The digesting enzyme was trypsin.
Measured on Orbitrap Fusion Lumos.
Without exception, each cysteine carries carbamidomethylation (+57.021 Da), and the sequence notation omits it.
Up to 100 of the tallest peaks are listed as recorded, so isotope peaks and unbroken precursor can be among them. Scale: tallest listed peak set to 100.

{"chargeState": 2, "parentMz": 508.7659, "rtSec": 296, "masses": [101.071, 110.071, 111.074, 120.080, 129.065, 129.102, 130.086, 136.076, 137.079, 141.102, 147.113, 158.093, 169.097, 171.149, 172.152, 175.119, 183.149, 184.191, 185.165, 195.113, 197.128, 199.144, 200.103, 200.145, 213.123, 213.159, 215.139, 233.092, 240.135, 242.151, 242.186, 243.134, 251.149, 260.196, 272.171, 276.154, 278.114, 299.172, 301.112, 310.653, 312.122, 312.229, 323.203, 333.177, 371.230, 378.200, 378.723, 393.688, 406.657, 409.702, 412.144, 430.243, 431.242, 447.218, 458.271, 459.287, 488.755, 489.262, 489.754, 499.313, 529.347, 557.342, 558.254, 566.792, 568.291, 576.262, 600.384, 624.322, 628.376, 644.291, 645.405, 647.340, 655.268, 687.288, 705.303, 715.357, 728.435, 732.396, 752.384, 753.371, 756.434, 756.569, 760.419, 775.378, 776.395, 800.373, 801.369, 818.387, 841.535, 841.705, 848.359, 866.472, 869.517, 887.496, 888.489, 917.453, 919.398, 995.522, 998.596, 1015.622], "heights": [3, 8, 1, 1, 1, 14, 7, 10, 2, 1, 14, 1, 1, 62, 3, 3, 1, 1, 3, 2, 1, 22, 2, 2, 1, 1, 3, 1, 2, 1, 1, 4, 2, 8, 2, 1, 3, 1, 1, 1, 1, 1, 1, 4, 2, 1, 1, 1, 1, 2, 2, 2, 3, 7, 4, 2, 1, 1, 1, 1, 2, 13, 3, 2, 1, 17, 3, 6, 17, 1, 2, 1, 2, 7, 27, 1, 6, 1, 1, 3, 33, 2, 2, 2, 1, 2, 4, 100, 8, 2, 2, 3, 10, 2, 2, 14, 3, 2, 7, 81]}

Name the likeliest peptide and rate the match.
#1 VVLEENGEK - 0.99

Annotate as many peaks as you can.
ion	m/z
y7	818.39
a2	171.15
y6	705.30
b2	199.14
y5	576.26
y8	917.45
y1-H2O	129.10
y1	147.11
y4	447.22
y1-NH3	130.09
y6-H2O	687.29
y3	333.18
int(LE)	243.13
y7-NH3	801.37
a2 M+1	172.15
int(LE-CO)	215.14
y5-H2O	558.25
int(VL-CO)	185.17
y7(2+)	409.70
y7-H2O	800.37
b2 M+1	200.15
y2	276.15
int(VL)	213.16
b3	312.23
int(ENG)	301.11

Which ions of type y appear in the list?
y1, y2, y3, y4, y5, y6, y7 and y8.